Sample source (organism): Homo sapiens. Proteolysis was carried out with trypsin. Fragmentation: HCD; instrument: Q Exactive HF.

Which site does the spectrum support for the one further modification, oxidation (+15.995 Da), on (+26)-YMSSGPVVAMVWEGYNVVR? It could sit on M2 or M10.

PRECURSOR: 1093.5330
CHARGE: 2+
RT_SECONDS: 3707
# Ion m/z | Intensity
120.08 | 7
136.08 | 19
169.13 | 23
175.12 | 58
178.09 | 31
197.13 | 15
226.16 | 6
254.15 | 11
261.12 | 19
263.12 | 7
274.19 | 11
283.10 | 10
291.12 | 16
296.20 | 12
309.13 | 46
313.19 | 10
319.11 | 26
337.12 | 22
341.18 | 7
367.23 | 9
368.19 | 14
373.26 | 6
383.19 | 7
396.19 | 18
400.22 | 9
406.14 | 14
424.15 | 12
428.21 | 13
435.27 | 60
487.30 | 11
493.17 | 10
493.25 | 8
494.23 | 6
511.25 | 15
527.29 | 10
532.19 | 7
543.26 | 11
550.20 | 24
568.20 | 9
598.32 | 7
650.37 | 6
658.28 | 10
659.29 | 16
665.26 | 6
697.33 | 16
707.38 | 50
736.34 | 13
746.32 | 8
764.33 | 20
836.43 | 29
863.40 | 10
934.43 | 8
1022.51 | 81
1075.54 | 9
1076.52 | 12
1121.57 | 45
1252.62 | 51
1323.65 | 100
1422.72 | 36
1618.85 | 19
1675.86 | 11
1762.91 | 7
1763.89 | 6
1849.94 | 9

Localization to M2 is in line with y_10 at 1252.62, y_11 at 1323.65 and y_12 at 1422.72; localization to M10 is not. The site is M2, that is, (+26)-YM(ox)SSGPVVAMVWEGYNVVR.

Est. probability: 85%
Annotated peaks: {"136.08": "imm Y", "169.13": "internal PV-CO", "175.12": "y_1", "197.13": "internal PV", "254.15": "internal GPV", "274.19": "y_2", "296.20": "internal PVV", "309.13": "a_2", "313.19": "internal NVV", "319.11": "b_2-H2O", "337.12": "b_2", "341.18": "internal SGPV", "367.23": "internal PVVA", "373.26": "y_3", "406.14": "b_3-H2O", "424.15": "b_3", "487.30": "y_4", "493.17": "b_4-H2O", "550.20": "b_5-H2O", "568.20": "b_5", "650.37": "y_5", "665.26": "b_6", "707.38": "y_6", "736.34": "a_7", "746.32": "b_7-H2O", "764.33": "b_7", "836.43": "y_7", "863.40": "b_8", "934.43": "b_9", "1022.51": "y_8", "1121.57": "y_9", "1252.62": "y_10", "1323.65": "y_11", "1422.72": "y_12", "1618.85": "y_14", "1675.86": "y_15", "1849.94": "y_17"}